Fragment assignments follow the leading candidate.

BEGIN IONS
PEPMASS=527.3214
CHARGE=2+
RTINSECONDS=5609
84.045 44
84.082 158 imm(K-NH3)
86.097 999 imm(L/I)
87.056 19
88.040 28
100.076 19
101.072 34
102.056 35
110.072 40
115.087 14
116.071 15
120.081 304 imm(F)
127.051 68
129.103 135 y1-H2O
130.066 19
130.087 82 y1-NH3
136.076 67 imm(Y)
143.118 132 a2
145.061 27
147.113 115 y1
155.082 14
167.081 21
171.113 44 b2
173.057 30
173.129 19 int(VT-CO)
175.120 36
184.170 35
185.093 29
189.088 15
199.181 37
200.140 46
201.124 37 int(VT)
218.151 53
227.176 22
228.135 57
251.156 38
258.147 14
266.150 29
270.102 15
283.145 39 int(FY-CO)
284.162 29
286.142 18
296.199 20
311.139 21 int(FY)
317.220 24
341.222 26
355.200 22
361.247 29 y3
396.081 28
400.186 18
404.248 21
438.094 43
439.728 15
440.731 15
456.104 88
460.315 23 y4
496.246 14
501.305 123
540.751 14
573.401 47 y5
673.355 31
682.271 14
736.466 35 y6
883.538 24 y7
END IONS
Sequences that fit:
1) GLFYLVTIK [very high]
Modified residues: none | Formula: C53H84N10O12 | Monoisotopic mass: 1052.6270 Da | Error: +1.2 ppm | Matched intensity: 62% | Protein: Methyltransferase HEMK2 (HEMK2, Q9Y5N5) | Neutral mass: 1052.628 Da | Stretches of unproven order: G1-L2, T7-I8

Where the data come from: Organism of origin: Homo sapiens. Sample conditions: time: 7 h; method: label-free. Peptides were generated by digestion with trypsin. The experiment used HCD for fragmentation.